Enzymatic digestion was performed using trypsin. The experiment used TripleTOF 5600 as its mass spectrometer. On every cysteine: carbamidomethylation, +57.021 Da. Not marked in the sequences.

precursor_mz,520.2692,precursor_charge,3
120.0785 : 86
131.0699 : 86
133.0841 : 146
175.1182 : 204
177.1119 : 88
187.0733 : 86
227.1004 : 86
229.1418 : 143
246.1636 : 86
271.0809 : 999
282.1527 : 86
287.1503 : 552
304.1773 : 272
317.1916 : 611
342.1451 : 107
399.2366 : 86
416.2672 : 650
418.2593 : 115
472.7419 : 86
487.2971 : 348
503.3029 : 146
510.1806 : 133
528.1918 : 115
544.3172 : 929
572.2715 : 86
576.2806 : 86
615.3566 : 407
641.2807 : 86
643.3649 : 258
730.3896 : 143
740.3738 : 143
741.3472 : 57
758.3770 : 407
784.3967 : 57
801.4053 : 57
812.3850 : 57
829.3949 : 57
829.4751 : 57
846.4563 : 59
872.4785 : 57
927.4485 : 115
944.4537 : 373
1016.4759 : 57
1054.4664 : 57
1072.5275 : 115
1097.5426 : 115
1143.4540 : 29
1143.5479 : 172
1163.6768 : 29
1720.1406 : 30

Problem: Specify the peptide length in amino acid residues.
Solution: 15 residues long.

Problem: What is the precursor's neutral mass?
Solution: 1557.786 Da. Working: subtract the proton mass 1.00728 from the m/z, then multiply by 3.

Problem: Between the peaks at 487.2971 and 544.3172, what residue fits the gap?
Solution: Taking the difference yields 57.0201, in agreement with glycine (G), residue mass 57.0215.

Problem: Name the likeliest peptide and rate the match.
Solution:
- FRLPEDADAGAVAAR: confident, 99%

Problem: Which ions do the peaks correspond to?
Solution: 544.3172 = y6; 416.2672 = y4; 317.1916 = y3; 287.1503 = b2-NH3; 758.3770 = b6; 615.3566 = y7; 944.4537 = b8; 487.2971 = y5; 304.1773 = b2; 643.3649 = b5; 175.1182 = y1; 1143.5479 = b11; 730.3896 = y8; 740.3738 = b6-H2O; 528.1918 = internal PEDAD; 120.0785 = immonium F; 227.1004 = internal PE; 399.2366 = y4-NH3; 572.2715 = b11 2+; 741.3472 = b6-NH3; 784.3967 = y9-NH3; 812.3850 = b7-NH3

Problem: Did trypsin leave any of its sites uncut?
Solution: The missed-cleavage count is 1, with no cut after R2.